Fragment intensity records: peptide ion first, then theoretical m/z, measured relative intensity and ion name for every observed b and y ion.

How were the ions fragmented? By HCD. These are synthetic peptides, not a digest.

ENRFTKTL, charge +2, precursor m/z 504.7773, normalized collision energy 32
776.40:100 [b6] 439.23:81 [b7 2+] 233.15:50 [y2] 648.31:32 [b5] 132.10:20 [y1] 400.19:13 [b3]
547.26:10 [b4] 361.24:7 [y3] 388.71:7 [b6 2+] 877.45:6 [b7]

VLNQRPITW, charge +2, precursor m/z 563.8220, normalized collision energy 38
914.48:100 [y7] 205.10:40 [y1] 306.14:38 [y2] 213.16:23 [b2] 800.44:20 [y6] 1027.57:20 [y8]
672.38:15 [y5] 611.36:14 [b5] 516.28:10 [y4] 821.50:10 [b7] 922.55:7 [b8] 327.20:4 [b3]
708.42:3 [b6] 306.18:2 [b5 2+] 455.26:2 [b4] 354.71:1 [b6 2+]

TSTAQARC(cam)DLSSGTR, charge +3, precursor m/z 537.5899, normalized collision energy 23
711.84:100 [y13 2+] 661.32:39 [y12 2+] 625.80:30 [y11 2+] 526.25:25 [y9 2+] 189.09:20 [b2] 507.25:18 [y5]
561.77:18 [y10 2+] 755.36:18 [y14 2+] 420.22:7 [y4] 496.22:5 [b9 2+] 552.76:5 [b10 2+] 620.34:5 [y6]
333.19:2 [y3]

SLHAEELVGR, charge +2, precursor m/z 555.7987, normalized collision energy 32
455.74:100 [y8 2+] 773.42:61 [y7] 702.38:28 [y6] 338.18:20 [b3] 910.47:14 [y8] 573.34:10 [y5]
409.22:5 [b4] 444.29:5 [y4] 512.28:4 [y9 2+] 175.12:3 [y1] 232.14:3 [y2] 201.12:2 [b2]
331.21:2 [y3] 538.26:2 [b5] 667.30:2 [b6] 780.39:2 [b7]

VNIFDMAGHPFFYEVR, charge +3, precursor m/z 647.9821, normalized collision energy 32
957.48:100 [y7] 214.12:80 [b2] 808.37:37 [y13 2+] 734.84:28 [y12 2+] 864.91:19 [y14 2+] 677.32:16 [y11 2+]
1151.56:13 [y9] 175.12:10 [y1] 274.19:8 [y2] 327.20:8 [b3] 611.80:7 [y10 2+] 713.36:7 [y5]
547.77:6 [y8 2+] 860.43:6 [y6] 921.94:6 [y15 2+] 1094.54:6 [y8] 1222.60:6 [y10] 566.29:5 [y4]
576.29:5 [y9 2+] 479.25:4 [y7 2+] 403.23:3 [y3] 1353.64:3 [y11] 1468.67:2 [y12]

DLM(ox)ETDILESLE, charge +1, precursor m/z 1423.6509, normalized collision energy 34
721.27:100 [b6] 834.35:78 [b7] 606.24:66 [b5] 376.15:60 [b3] 505.20:52 [b4] 947.44:20 [b8]
229.12:10 [b2] 1076.48:7 [b9] 148.06:4 [y1] 919.46:4 [y8] 348.18:3 [y3] 590.30:3 [y5]
1163.51:2 [b10]